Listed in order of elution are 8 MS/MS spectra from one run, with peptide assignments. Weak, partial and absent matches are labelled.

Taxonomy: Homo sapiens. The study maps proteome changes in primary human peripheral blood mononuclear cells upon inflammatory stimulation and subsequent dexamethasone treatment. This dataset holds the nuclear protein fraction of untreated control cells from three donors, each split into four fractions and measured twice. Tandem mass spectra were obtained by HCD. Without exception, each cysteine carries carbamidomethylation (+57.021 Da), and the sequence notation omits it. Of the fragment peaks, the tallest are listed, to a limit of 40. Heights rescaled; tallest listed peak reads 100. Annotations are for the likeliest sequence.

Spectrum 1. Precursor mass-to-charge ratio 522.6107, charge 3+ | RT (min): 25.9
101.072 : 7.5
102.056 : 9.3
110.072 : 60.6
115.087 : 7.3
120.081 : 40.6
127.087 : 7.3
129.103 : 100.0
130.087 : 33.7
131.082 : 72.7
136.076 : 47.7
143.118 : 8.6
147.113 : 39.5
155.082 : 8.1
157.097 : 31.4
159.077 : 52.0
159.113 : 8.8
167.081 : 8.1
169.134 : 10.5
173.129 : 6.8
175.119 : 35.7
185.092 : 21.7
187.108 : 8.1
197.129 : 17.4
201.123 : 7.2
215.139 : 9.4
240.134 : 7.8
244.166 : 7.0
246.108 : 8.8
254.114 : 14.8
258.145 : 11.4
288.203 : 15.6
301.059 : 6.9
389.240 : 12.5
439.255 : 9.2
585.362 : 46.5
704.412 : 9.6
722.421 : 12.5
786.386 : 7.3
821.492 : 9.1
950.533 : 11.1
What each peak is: 147.113 y1, 389.240 y3, 585.362 y5, 722.421 y6, 821.492 y7, 950.533 y8, 159.077 b2, 246.108 b3, 129.103 y1-H2O, 130.087 y1-NH3, 258.145 y2-H2O, 704.412 y6-H2O, 131.082 a2, 157.097 int SP-CO, 159.113 int SV-CO, 167.081 int SP-H2O, 169.134 int PV-CO, 185.092 int SP, 187.108 int SV, 197.129 int PV, 439.255 int PVLE, 102.056 E immonium, 110.072 H immonium
Best hit: SASPSSVEVHPVLEK - confident, 99%
Formula: C68H112N18O24
Taxon: Homo sapiens
Neutral mass: 1564.810 Da

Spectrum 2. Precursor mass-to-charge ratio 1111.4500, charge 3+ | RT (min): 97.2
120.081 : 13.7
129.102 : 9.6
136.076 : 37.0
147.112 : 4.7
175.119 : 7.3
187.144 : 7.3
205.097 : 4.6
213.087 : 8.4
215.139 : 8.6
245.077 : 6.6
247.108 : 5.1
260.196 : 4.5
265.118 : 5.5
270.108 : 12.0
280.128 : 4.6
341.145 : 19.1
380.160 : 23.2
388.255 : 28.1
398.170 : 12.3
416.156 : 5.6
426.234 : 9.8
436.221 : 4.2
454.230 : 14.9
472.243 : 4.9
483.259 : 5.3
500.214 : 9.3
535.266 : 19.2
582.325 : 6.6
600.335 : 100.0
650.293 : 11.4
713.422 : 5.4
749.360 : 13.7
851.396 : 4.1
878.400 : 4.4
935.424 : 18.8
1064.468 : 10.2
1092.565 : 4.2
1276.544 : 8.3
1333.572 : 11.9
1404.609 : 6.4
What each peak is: 175.119 y1, 535.266 y4, 650.293 y5, 749.360 y6, 878.400 y7, 935.424 y8, 1064.468 y9, 1276.544 y11, 1333.572 y12, 1404.609 y13, 265.118 a2, 270.108 int GPD, 341.145 int AGPD, 120.081 F immonium, 136.076 Y immonium
Best hit: EYDEN(+0.98)KFVDEEDGGDGQAGPDEGEVDSCLR - possible, 40%; or EYDENKFVDEEDGGDGQAGPDEGEVDSCLR with an M+1 precursor - unlikely, 30%; or EYDENKFVDEEDGGDGQ(+0.98)AGPDEGEVDSCLR - unlikely, 20%
Taxon: Homo sapiens
Neutral mass: 3331.328 Da

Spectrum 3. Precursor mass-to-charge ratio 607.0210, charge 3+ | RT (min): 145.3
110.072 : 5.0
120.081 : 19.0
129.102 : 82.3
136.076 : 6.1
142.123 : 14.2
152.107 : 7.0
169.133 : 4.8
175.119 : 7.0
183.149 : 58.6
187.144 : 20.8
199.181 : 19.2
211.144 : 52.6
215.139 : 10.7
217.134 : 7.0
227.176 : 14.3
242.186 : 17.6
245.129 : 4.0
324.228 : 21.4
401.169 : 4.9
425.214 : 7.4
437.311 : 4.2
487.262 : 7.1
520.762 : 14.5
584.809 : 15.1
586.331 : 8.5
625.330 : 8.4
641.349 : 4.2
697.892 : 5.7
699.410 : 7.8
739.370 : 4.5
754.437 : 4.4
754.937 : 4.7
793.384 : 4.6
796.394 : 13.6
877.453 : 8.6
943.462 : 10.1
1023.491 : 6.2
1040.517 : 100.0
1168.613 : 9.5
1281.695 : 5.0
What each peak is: 425.214 y3, 625.330 y5, 739.370 y6, 796.394 y7, 943.462 y8, 1040.517 y9, 520.762 y9 2+, 1168.613 y10, 584.809 y10 2+, 1281.695 y11, 641.349 y11 2+, 697.892 y12 2+, 754.437 y13 2+, 215.139 b2, 1023.491 y9-NH3, 187.144 a2, 183.149 int PL-CO, 199.181 int LI-CO, 211.144 int PL, 217.134 int PF-CO, 227.176 int LI, 242.186 int LK, 245.129 int PF, 324.228 int PLI, 437.311 int PLIL, 120.081 F immonium, 136.076 Y immonium, 754.937 y13 2+ isotope
Best hit: LTPLILKPFGNSISRY - confident, 99%
Formula: C86H139N21O22
Taxon: Homo sapiens
Neutral mass: 1818.041 Da

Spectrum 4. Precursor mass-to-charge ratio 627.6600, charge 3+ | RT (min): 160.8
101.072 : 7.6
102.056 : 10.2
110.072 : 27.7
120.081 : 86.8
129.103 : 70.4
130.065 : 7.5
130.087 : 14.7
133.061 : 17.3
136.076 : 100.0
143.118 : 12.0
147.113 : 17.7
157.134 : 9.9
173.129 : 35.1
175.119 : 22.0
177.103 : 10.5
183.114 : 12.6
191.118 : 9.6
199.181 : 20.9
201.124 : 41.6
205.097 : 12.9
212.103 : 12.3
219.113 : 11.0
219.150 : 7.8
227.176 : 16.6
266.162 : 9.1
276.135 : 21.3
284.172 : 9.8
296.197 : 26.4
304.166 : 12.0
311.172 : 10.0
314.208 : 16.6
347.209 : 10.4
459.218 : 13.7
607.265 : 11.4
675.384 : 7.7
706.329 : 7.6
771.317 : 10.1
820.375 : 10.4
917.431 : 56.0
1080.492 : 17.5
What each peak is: 147.113 y1, 284.172 y2, 607.265 y4, 706.329 y5, 820.375 y6, 917.431 y7, 459.218 y7 2+, 1080.492 y8, 201.124 b2, 314.208 b3, 129.103 y1-H2O, 130.087 y1-NH3, 266.162 y2-H2O, 183.114 b2-H2O, 296.197 b3-H2O, 173.129 a2, 177.103 int FG-CO, 191.118 int AF-CO, 199.181 int LL-CO, 205.097 int FG, 212.103 int PN, 219.113 int AF, 227.176 int LL, 276.135 int AFG, 304.166 int FGV, 311.172 int PNV, 110.072 H immonium, 120.081 F immonium, 136.076 Y immonium
Best hit: ISLLAFGVYPNVCYHK - confident, 99%
Formula: C89H133N21O22S
Taxon: Homo sapiens
Neutral mass: 1879.958 Da

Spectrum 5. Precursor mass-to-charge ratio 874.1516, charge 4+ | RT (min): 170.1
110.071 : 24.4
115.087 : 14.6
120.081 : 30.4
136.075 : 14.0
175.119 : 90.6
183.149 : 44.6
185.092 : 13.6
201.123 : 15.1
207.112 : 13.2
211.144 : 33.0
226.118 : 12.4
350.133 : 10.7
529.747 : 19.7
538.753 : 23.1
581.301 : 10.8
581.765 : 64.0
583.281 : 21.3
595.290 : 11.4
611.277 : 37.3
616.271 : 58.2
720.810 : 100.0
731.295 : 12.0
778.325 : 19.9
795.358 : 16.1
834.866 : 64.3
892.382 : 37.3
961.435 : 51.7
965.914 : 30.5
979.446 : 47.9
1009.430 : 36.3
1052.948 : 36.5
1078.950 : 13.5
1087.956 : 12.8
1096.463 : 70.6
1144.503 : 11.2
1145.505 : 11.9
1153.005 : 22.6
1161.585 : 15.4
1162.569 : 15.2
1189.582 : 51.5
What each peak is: 175.119 y1, 616.271 y4, 731.295 y5, 581.765 y8 2+, 720.810 y10 2+, 778.325 y11 2+, 834.866 y12 2+, 892.382 y13 2+, 965.914 y14 2+, 1009.430 y15 2+, 1052.948 y16 2+, 1096.463 y17 2+, 1153.005 y18 2+, 611.277 b6, 795.358 b8, 979.446 b10, 538.753 b11 2+, 1189.582 b12, 595.290 b12 2+, 1145.505 y8-NH3, 1087.956 y17-NH3 2+, 226.118 b3-H2O, 961.435 b10-H2O, 529.747 b11-H2O 2+, 583.281 a6, 1161.585 a12, 183.149 int PL-CO, 185.092 int PS, 201.123 int VT, 211.144 int PL, 350.133 int SFD, 110.071 H immonium, 120.081 F immonium, 136.075 Y immonium
Best hit: GSVTEHPSPSPLLSSSFDLDYDFQRDYYDR - confident, 99%
Formula: C155H221N39O54
Taxon: Homo sapiens
Neutral mass: 3492.577 Da

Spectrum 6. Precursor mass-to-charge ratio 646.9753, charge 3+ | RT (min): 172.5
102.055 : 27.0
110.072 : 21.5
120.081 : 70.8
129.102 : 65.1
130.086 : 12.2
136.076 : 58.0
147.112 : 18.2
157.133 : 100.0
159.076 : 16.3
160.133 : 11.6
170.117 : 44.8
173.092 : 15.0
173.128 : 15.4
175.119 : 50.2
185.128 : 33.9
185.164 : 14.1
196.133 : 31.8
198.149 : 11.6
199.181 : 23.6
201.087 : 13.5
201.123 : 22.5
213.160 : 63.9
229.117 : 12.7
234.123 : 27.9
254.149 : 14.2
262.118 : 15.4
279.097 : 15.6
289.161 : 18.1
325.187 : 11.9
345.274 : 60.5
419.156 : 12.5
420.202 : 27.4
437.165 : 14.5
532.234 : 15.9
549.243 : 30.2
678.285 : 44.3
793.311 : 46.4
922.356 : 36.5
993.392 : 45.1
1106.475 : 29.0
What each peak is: 175.119 y1, 289.161 y2, 420.202 y3, 549.243 y4, 678.285 y5, 793.311 y6, 922.356 y7, 993.392 y8, 1106.475 y9, 185.128 b2, 254.149 b3-H2O, 325.187 b4-H2O, 157.133 a2, 159.076 int SA, 173.092 int AE-CO, 173.128 int LS-CO, 185.164 int LV-CO, 201.087 int AE, 201.123 int LS, 213.160 int LV, 229.117 int DL, 279.097 int YD, 437.165 int SAYD, 102.055 E immonium, 136.076 Y immonium
Best hit: ALSAYDLVLAEDEEMNR - confident, 99%
Formula: C82H131N21O31S
Taxon: Homo sapiens
Neutral mass: 1937.904 Da

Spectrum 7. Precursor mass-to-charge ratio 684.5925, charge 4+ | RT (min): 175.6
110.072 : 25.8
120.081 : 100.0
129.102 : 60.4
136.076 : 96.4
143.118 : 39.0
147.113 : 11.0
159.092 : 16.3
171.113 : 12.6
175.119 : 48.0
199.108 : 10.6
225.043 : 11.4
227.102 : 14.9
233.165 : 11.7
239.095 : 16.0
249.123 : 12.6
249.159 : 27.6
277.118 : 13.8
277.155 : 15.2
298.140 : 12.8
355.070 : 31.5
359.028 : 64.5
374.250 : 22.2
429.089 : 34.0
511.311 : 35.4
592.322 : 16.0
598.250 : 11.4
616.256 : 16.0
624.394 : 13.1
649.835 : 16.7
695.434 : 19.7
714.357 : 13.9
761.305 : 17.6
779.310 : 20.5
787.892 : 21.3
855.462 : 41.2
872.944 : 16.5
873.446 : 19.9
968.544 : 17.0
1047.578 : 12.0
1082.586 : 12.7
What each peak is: 175.119 y1, 374.250 y3, 511.311 y4, 624.394 y5, 695.434 y6, 855.462 y7, 968.544 y8, 1082.586 y9, 592.322 y10 2+, 649.835 y11 2+, 714.357 y12 2+, 787.892 y13 2+, 872.944 y15 2+, 616.256 b6, 598.250 b6-H2O, 761.305 b7-H2O, 143.118 int GL-CO, 171.113 int GL, 249.123 int FE-CO, 249.159 int YL-CO, 277.118 int FE, 277.155 int YL, 110.072 H immonium, 120.081 F immonium, 136.076 Y immonium, 873.446 y15 2+ isotope
Best hit: QEASEAYLVGLFEDTNLCAIHAKR - confident, 99%
Formula: C119H187N33O39S
Neutral mass: 2734.341 Da

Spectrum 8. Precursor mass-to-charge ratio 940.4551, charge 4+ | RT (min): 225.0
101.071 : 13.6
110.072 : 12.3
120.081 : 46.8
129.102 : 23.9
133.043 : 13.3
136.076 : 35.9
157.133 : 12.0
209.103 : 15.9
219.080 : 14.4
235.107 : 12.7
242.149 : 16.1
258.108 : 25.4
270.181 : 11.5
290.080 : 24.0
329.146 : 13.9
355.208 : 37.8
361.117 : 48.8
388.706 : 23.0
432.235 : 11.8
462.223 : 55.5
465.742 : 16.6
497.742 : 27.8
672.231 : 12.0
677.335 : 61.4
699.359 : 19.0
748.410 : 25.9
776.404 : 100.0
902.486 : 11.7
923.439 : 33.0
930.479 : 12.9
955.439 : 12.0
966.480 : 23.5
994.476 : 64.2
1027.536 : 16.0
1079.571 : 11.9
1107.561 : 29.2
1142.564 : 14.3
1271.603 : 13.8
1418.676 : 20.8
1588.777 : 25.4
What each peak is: 355.208 y3, 699.359 y6, 1027.536 y9, 1142.564 y10, 1271.603 y11, 1418.676 y12, 1588.777 y14, 432.235 b3, 677.335 b6, 776.404 b7, 388.706 b7 2+, 923.439 b8, 462.223 b8 2+, 994.476 b9, 497.742 b9 2+, 1107.561 b10, 129.102 y1-H2O, 930.479 b9-CH4SO, 748.410 a7, 966.480 a9, 1079.571 a10, 209.103 int HA, 219.080 int M(+15.99)A, 235.107 int AY, 242.149 int LQ, 258.108 int QE, 270.181 int LVG, 290.080 int CE, 329.146 int QEA, 361.117 int EAC, 101.071 Q immonium, 110.072 H immonium, 120.081 F immonium, 133.043 C(cam) immonium, 136.076 Y immonium
Best hit: RFQSSAVM(+15.99)ALQEACEAYLVGLFEDTNLCAIHAK - probable, 90%
Formula: C163H256N44O52S3
Taxon: Homo sapiens
Neutral mass: 3757.791 Da